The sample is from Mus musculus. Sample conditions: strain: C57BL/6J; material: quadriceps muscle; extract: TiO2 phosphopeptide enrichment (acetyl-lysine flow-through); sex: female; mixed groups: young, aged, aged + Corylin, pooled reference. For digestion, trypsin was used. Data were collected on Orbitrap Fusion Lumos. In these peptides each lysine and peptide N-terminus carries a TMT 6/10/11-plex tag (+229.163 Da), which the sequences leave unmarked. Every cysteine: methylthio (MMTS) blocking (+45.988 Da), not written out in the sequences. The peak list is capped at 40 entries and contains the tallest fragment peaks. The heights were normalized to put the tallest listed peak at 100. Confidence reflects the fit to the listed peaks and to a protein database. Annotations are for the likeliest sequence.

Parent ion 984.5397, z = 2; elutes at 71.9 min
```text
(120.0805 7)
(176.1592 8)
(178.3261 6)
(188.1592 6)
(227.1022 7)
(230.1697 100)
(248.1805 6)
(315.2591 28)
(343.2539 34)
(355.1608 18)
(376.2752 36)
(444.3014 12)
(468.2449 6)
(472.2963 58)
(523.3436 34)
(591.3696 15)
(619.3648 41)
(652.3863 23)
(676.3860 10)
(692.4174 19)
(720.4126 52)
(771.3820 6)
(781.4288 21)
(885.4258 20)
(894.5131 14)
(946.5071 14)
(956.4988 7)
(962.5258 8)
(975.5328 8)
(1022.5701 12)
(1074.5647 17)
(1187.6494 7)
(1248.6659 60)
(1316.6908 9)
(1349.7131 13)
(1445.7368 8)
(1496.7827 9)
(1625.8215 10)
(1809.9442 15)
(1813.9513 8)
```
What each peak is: y1 +K = 376.2752, y2 +F = 523.3436, y3 +E = 652.3863, y4 +E = 781.4288, y5 +I = 894.5131, y6 +Q = 1022.5701, y8 +PE = 1248.6659, y9 +T = 1349.7131, y10 +F = 1496.7827, y11 +E = 1625.8215, b1 +I = 343.2539, b2 +E = 472.2963, b3 +F = 619.3648, b4 +T = 720.4126, b6 +PE = 946.5071, b7 +Q = 1074.5647, b8 +I = 1187.6494, b9 +E = 1316.6908, b10 +E = 1445.7368, a1 = 315.2591, a2 = 444.3014, a3 = 591.3696, a4 = 692.4174, precursor-18^2 = 975.5328, internal-PE = 227.1022, internal-PEQ = 355.1608, internal-PEQI = 468.2449, Imm-F = 120.0805, tag ion = 230.1697
ID: IEFTPEQIEEFK 99%
Chemical formula: C86[13C]8H144N16[15N]2O27 | Monoisotopic mass: 1967.0657 Da | Mass error: -0.5 ppm | Matched intensity: 87% | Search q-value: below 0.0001 | Organism: Mus musculus | Measured neutral mass: 1967.065 Da